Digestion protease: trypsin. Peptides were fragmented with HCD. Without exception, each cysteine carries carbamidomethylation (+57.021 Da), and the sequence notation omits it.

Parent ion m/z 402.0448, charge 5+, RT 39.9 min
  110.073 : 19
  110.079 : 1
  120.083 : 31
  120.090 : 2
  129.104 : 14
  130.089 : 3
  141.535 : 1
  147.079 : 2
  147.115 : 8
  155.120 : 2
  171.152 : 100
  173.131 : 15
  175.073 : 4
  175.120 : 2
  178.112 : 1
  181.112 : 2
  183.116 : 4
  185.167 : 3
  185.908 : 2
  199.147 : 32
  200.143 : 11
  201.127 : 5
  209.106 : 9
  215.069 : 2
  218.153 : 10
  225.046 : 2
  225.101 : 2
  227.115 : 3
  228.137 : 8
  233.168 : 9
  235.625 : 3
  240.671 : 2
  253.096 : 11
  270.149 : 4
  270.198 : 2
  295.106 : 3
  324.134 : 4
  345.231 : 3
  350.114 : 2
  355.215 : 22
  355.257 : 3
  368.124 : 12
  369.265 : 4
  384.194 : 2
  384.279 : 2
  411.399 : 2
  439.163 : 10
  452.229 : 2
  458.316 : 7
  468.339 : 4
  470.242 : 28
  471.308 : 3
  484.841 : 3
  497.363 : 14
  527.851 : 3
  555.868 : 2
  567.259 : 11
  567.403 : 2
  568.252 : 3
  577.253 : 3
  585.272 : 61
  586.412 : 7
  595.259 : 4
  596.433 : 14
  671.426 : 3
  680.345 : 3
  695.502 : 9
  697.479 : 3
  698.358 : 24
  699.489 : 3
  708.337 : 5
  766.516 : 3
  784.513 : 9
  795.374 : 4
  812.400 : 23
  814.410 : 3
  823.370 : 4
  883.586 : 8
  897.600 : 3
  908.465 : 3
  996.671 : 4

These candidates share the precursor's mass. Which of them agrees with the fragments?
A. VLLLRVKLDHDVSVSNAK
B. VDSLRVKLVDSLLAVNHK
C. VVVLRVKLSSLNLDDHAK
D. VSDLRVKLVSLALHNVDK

The peptide is VVVLRVKLSSLNLDDHAK (C).

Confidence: firm
Assigned peaks: 171.152 -> a2 | 585.272 -> y5 | 199.147 -> b2 | 470.242 -> y4 | 698.358 -> y6 | 812.400 -> y7 | 355.215 -> y3 | 110.073 -> imm(H) | 497.363 -> internal LRVK | 129.104 -> y1-H2O | 368.124 -> internal DDH | 253.096 -> internal DH | 567.259 -> y5-H2O | 200.143 -> y2-H2O | 218.153 -> y2 | 439.163 -> internal DDHA | 209.106 -> internal HA | 228.137 -> internal LN | 147.115 -> y1 | 201.127 -> y2-NH3 | 795.374 -> y7-NH3 | 468.339 -> internal VVLR | 324.134 -> internal DHA | 369.265 -> internal VLR | 175.073 -> internal SS | 908.465 -> y8-NH3 | 235.625 -> y4(2+) | 130.089 -> y1-NH3 | 680.345 -> y6-H2O | 270.198 -> internal LR | 567.403 -> b5 | 147.079 -> internal SS-CO | 225.101 -> internal DH-CO | 384.279 -> internal RVK | 452.229 -> y4-H2O | 181.112 -> internal HA-CO | 178.112 -> y3(2+)